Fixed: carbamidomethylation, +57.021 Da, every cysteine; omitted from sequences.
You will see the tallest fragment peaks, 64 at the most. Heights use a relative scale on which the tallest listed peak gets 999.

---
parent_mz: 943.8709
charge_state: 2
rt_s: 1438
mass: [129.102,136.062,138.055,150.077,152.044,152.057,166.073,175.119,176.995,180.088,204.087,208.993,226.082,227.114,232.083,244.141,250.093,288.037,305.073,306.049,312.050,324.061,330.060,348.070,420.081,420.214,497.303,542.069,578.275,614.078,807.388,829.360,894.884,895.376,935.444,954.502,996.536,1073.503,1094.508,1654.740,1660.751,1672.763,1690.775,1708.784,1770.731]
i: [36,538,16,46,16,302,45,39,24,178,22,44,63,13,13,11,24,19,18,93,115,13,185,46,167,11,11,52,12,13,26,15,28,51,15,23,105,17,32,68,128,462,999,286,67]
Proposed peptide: SRTGS(ph)ESS(ph)QTGASATSGR
Conf.: 0.15
Next best: SRT(ph)GSESS(ph)QTGASATSGR, probability 0.15; SRTGSES(ph)S(ph)QTGASATSGR, probability 0.15; SRTGS(ph)ES(ph)SQTGASATSGR, probability 0.10
Positional isomers that this scan does not fully resolve.
Observed mass: 1885.727 Da
Assigned peaks for the leading candidate:
* 175.12 = y1
* 227.11 = b2-NH3
* 244.14 = b2
* 420.21 = y4
* 578.28 = y6
* 807.39 = y9
* 894.88 = p-H3PO4++
* 935.44 = y10

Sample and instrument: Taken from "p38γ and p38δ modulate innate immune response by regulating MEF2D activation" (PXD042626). Source species: Mus musculus. The study asks which substrates the alternative p38 kinases p38γ and p38δ phosphorylate in LPS-stimulated macrophages, using mice expressing kinase-inactive p38γ and lacking p38δ (KIKO), double knockout mice and wild type. Peritoneal macrophages, unstimulated or LPS-stimulated, were compared by phosphoproteomics in triplicate. Peritoneal macrophage lysate (0.5 mg) reduced with TCEP, alkylated with chloroacetamide, trypsin digested; TiO2 phosphopeptide enrichment, HLB desalting; nano reversed-phase LC 240-min gradient, Q Exactive, top-12 data-dependent HCD; PEAKS search. enzyme=trypsin. Instrument = Q Exactive HF.